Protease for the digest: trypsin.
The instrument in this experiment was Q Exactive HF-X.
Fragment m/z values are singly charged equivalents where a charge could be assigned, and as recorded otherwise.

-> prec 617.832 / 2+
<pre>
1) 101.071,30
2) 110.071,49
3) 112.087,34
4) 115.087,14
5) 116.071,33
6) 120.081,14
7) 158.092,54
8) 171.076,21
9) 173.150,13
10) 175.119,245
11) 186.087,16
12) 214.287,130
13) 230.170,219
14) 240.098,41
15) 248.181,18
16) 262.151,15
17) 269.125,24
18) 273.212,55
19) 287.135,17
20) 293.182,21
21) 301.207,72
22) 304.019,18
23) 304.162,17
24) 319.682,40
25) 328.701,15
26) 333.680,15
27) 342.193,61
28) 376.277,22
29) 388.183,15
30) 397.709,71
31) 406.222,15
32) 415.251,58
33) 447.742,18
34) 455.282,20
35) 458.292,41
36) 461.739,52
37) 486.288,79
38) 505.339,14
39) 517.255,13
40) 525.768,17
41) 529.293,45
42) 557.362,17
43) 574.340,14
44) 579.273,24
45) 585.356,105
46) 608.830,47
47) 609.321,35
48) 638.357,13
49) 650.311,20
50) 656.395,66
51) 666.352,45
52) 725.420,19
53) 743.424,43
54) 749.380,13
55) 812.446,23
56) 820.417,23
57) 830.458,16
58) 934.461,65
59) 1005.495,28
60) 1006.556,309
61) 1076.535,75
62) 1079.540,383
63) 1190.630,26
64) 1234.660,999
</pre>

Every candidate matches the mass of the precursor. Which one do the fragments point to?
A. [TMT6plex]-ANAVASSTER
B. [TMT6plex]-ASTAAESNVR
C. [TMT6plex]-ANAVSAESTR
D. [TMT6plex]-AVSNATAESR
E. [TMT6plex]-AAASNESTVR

A, which is [TMT6plex]-ANAVASSTER. Matched b and y ions by option: 14 for A, 3 for B, 10 for C, 4 for D and 3 for E.

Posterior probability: 0.99
Explained peaks: 1234.660: precursor+, 175.119: y1+, 230.170: whole tag, 585.356: b4+, 486.288: b3+, 301.207: b1+, 656.395: b5+, 934.461: y9+, 415.251: b2+, 273.212: a1+, 158.092: y1-NH3+, 608.830: precursor-H2O++, 743.424: b6+, 458.292: a3+, 609.321: precursor-NH3++, 112.087: immonium R-NH3, 579.273: y5+, 820.417: y8+, 812.446: b7-H2O+, 650.311: y6+, 725.420: b6-H2O+, 304.162: y2+, 287.135: y2-NH3+, 557.362: a4+, 830.458: b7+, 388.183: y3-NH3+, 749.380: y7+